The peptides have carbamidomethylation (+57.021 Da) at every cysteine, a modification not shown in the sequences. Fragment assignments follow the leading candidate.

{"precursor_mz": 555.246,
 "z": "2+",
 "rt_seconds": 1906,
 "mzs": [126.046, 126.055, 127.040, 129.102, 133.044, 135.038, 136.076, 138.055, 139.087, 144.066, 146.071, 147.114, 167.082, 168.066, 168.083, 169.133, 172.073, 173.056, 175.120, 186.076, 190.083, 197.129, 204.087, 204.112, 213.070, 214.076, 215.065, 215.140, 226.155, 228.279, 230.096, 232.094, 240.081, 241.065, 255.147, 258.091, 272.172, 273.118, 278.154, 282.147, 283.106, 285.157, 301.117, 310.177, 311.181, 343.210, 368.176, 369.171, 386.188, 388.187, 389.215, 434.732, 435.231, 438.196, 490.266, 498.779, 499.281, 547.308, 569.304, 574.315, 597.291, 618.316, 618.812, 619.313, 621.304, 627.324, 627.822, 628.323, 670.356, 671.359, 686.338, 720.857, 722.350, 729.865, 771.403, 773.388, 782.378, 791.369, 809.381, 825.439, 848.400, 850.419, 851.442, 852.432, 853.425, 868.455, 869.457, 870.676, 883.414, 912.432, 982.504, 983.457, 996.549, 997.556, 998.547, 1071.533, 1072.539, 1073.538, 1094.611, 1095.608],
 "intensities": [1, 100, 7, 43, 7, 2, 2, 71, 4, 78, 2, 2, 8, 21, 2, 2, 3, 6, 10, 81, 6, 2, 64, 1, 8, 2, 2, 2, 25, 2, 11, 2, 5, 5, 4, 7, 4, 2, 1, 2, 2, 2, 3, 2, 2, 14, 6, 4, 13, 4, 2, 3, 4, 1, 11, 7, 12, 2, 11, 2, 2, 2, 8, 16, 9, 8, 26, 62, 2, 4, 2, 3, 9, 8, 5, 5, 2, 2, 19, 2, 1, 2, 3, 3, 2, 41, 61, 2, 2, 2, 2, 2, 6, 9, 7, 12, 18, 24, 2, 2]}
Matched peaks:
ion	m/z
y1	175.120
y3	389.215
y4	490.266
y5	621.304
y6	722.350
y7	809.381
b2	173.056
b3	301.117
y7-H2O	791.369
b3-H2O	283.106
a3	273.118
Candidates:
1) DGQSTMTVDR (good)
Modifications: none
Monoisotopic mass: 1108.4819 Da
Matched intensity: 7%
Bonds covered: 7 of 9
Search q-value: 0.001
Measured neutral mass: 1108.477 Da
Stretches of unproven order: D1-G2, V8-D9

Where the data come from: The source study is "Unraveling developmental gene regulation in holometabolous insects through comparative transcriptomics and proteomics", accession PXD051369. Species sampled: Bombyx mori. Sample conditions: material: whole animal; time: pupa, day 3 post-pupation; stage: pupa. Proteins were proteolysed with trypsin. Instrument used: Orbitrap Exploris 480. Fragmentation used: HCD.